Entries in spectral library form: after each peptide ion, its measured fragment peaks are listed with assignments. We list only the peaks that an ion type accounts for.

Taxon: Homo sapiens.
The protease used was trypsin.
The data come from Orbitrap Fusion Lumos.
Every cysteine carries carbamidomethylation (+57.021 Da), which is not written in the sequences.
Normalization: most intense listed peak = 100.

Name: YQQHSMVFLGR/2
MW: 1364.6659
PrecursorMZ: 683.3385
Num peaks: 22
120.080 9 F immonium
136.075 64 Y immonium
175.118 45 y1
232.140 9 y2
275.100 12 b2-NH3
292.129 45 b2
345.225 15 y3
473.748 17 y8^2+
492.290 20 y4
528.775 18 y9-H2O^2+
529.264 35 y9-NH3^2+
591.361 16 y5
592.804 12 y10-H2O^2+
593.298 31 y10-NH3^2+
601.804 10 y10^2+
674.338 9 precursor-H2O^2+
674.835 11 precursor-H2O^2+ isotope
722.402 25 y6
809.432 100 y7
946.489 94 y8
1057.528 16 y9-NH3
1074.547 66 y9
How sure: secure, 99%

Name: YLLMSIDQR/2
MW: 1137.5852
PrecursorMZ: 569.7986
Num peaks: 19
136.075 83 Y immonium
173.128 9 internal-SI-CO
175.119 19 y1
183.113 6 internal-SI-H2O
199.180 11 internal-LL-CO
201.123 5 internal-SI
217.136 11 internal-LM-CO
227.175 6 internal-LL
245.130 7 internal-LM
249.159 87 a2
277.154 54 b2
286.149 9 y2-NH3
303.177 48 y2
390.239 9 b3
618.320 55 y5
749.360 65 y6
845.422 5 y7-NH3
862.443 100 y7
975.529 15 y8
How sure: secure, 99%

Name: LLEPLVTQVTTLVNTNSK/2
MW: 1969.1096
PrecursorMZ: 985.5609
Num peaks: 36
183.149 43 internal-PL-CO
199.180 52 a2
211.144 62 internal-PL
227.175 43 b2
234.145 7 y2
310.212 43 internal-PLV
329.182 9 internal-VTQ
331.161 5 y3-NH3
340.187 10 internal-LEP
348.188 9 y3
356.218 15 b3
411.260 14 internal-PLVT
449.236 15 y4
453.270 11 b4
546.254 11 y5-NH3
563.278 52 y5
566.355 8 b5
638.389 13 internal-PLVTQV
662.347 36 y6
665.425 21 b6
775.428 14 y7
799.448 8 y15-NH3^2+
807.956 18 y15^2+
808.454 24 y15^2+ isotope
876.484 29 y8
959.518 6 y9-H2O
977.525 81 y9
1076.595 40 y10
1187.630 12 y11-NH3
1204.647 29 y11
1287.691 9 y12-H2O
1288.675 9 y12-NH3
1305.699 100 y12
1404.763 32 y13
1614.906 22 y15
1615.903 28 y15 isotope
How sure: probable, 90%
Competing matches: LLEPLVTQVTTLVNTSNK [outside chance, 5%]